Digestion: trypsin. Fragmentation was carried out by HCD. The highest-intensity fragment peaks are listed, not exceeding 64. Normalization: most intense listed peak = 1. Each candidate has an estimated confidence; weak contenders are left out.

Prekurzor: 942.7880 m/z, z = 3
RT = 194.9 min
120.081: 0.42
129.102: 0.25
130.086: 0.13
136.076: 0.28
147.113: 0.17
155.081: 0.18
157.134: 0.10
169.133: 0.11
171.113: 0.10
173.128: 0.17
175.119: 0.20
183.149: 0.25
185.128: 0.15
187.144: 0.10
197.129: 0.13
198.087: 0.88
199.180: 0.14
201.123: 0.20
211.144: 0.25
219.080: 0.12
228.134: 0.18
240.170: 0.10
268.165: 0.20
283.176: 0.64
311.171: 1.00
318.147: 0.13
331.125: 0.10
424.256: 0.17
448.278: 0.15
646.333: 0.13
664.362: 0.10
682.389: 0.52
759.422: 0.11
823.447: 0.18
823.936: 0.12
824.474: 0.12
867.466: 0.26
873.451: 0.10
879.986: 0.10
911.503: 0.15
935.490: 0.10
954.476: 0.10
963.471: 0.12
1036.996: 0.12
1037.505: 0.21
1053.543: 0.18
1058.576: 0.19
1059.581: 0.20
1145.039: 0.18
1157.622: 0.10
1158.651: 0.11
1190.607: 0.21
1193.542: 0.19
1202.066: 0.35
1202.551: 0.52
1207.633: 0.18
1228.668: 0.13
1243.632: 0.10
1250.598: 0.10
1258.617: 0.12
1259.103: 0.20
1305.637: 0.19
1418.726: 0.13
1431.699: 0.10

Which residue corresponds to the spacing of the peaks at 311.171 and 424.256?
The distance between the peaks is 113.085, which fits the residue mass of leucine or isoleucine (L/I), 113.084.

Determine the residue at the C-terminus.
That is lysine (K).

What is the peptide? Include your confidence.
[Carbamyl]-GPLINSEFYTGWLDHWGQPHSTIK
Conf.: 99%
Could also be: nothing close

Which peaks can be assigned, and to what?
120.08 [F immonium], 129.10 [y1-H2O], 130.09 [y1-NH3], 136.08 [Y immonium], 147.11 [y1], 183.15 [internal-PL-CO], 198.09 [b2], 211.14 [internal-PL], 228.13 [internal-IN], 283.18 [a3], 311.17 [b3], 331.13 [internal-NSE], 424.26 [b4], 448.28 [y4], 682.39 [y6], 867.47 [y8], 954.48 [y16-H2O^2], 963.47 [y16^2], 1037.00 [y17^2], 1037.51 [y17^2 M+1], 1053.54 [y9], 1145.04 [y19^2], 1190.61 [y10], 1193.54 [y20-NH3^2], 1202.07 [y20^2], 1258.62 [y21^2], 1305.64 [y11], 1418.73 [y12]